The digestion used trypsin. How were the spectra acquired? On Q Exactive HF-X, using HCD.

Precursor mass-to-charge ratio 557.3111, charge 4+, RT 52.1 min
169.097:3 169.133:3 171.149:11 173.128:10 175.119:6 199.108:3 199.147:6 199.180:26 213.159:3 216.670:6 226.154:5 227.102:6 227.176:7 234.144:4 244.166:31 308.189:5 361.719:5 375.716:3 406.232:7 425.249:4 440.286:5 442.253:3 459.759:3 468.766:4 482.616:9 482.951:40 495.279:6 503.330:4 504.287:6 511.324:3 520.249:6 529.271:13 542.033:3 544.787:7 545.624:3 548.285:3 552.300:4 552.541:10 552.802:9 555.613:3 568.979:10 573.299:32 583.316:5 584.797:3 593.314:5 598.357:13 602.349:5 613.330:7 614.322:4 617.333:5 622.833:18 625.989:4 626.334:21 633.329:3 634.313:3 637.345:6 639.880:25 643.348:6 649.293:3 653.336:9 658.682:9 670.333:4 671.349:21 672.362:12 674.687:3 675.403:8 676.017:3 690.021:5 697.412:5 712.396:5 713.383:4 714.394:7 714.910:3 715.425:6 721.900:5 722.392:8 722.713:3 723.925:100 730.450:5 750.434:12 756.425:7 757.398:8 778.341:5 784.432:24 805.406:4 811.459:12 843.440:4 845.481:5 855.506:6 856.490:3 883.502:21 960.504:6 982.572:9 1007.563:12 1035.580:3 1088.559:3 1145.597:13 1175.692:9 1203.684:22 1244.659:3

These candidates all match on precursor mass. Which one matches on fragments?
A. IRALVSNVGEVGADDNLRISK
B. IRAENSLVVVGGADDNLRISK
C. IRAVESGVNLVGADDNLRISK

Answer: B
The counts of b and y ions that match are 7 for A, 18 for B and 8 for C.

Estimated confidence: 0.99
Interpreted peaks:
y2: 234.144
b8++: 442.253
y4: 503.330
y10++: 544.787
p-H2O++++: 552.802
y11++: 573.299
y12-NH3++: 614.322
y12++: 622.833
a6: 643.348
b6-H2O: 653.336
b6: 671.349
y13++: 672.362
y14-NH3++: 713.383
y14++: 721.900
y6: 730.450
b7: 784.432
y7: 845.481
a8: 855.506
b8: 883.502
y8: 960.504
b9: 982.572
y10: 1088.559
y11: 1145.597
y12: 1244.659